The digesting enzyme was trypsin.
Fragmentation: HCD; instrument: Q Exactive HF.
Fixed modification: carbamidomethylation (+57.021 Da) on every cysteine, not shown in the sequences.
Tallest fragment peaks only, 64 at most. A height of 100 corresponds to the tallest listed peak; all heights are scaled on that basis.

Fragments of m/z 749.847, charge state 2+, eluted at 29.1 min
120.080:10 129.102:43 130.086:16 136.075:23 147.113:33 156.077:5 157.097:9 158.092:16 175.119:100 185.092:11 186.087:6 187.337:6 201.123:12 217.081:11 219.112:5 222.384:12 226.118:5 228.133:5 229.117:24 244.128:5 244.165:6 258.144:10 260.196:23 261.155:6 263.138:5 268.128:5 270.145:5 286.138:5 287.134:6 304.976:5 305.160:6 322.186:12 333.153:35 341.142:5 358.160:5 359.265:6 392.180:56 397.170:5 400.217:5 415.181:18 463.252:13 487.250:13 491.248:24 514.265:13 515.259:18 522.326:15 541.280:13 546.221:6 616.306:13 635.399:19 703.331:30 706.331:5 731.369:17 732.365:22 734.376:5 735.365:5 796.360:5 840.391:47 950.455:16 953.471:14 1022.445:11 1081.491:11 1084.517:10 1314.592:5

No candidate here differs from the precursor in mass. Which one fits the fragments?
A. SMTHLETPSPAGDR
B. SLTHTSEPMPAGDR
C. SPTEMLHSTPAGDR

C, that is, SPTEMLHSTPAGDR. The b and y ion matches total 4 for A, 5 for B and 15 for C.

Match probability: 0.99
Explained peaks:
ion	m/z
a2	157.10
y1-NH3	158.09
y1	175.12
b2	185.09
internal PAG	226.12
a3	258.14
b3-H2O	268.13
internal TPA	270.15
b3	286.14
internal PAGD	341.14
b4-H2O	397.17
b4	415.18
y5	515.26
b5	546.22
y6	616.31
y7	703.33
y13^2	706.33
b7	796.36
y8	840.39
y9	953.47
b10	1081.49
y10	1084.52
y12	1314.59